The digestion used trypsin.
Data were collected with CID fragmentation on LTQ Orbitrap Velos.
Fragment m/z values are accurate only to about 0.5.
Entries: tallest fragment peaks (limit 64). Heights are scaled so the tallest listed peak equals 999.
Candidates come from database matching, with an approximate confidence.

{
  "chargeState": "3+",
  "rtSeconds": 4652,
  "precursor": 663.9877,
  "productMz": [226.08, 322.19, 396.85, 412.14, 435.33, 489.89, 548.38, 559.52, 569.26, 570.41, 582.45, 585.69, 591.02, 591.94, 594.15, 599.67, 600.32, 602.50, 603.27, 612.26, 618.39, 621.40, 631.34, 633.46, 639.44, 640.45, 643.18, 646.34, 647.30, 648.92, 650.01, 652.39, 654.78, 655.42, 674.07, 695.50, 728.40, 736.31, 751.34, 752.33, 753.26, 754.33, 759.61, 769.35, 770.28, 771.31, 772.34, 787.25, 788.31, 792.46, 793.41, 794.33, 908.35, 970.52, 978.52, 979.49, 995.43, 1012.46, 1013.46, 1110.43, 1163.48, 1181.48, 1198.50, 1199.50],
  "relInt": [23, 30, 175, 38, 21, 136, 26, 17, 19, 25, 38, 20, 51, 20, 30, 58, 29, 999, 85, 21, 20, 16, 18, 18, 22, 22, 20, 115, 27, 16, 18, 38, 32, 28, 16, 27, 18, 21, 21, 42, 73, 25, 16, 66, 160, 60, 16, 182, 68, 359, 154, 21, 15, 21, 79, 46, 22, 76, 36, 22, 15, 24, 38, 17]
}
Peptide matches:
1) ENNDNSLPQWPM[Oxidation]IIFR [high]
Modifications: oxidation on M12 | Molecular formula: C88H132N24O27S | Calculated monoisotopic mass: 1988.9414 Da | Error: -0.1 ppm | Intensity explained: 71% | Cleavages seen: 7 of 15 | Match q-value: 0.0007 | Measured neutral mass: 1988.941 Da | Order not shown by the fragments: E1-L7, P8-Q9, F15-R16
Peak assignments: y9^2 at 602.50, y6 at 792.46, b7 at 787.25, y6^2 at 396.85, b7-NH3 at 770.28, y6 13C at 793.41, y7^2 at 489.89, a6 at 646.34, y7 at 978.52, b9 at 1012.46, b7 13C at 788.31, b7-NH3 13C at 771.31, y7 13C at 979.49, b10 at 1198.50, b9 13C at 1013.46, y2 at 322.19, y5 at 695.50, y4 at 548.38, b10-NH3 at 1181.48, b2-H2O at 226.08, b9-NH3 at 995.43, y3 at 435.33, b10 13C at 1199.50